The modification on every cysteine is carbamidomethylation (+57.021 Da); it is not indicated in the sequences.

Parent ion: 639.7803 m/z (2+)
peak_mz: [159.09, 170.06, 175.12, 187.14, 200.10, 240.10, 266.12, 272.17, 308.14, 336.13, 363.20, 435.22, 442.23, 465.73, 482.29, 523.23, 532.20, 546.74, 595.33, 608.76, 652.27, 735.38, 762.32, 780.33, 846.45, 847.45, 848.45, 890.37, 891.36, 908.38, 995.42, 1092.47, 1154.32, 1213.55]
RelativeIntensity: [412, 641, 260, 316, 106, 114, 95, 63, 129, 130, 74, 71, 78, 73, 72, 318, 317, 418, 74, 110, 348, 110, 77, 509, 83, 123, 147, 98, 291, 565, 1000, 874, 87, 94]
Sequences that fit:
- WPSQQECTSR, high, 99%
Formula: C52H79N17O19S
Matched intensity: 63%
Cleavages seen: 8 of 9
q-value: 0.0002
Precursor neutral mass: 1277.546 Da
Peptide ends: one end was not made by the enzyme
Residues the ladder does not order: T8-S9
Annotated peaks:
imm(W) 159.09
y1 175.12
y3 363.20
y4 523.23
y9^2+ 546.74
y5 652.27
y6-18 762.32
y6 780.33
y7-18 890.37
y7-17 891.36
y7 908.38
y8 995.42
y9 1092.47

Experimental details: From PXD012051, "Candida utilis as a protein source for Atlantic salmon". Material from Salmo salar was analysed. Plasma diluted to 40 µg protein, in-solution trypsin digestion, ZipTip C18 cleanup; nanoLC on 50 cm Acclaim PepMap C18 coupled to Q Exactive, DDA top-10 HCD, label-free MS1 quantification with MaxQuant. Conditions of this sample: material: blood plasma. Proteolysis was carried out with trypsin. Analysis was carried out on Q Exactive.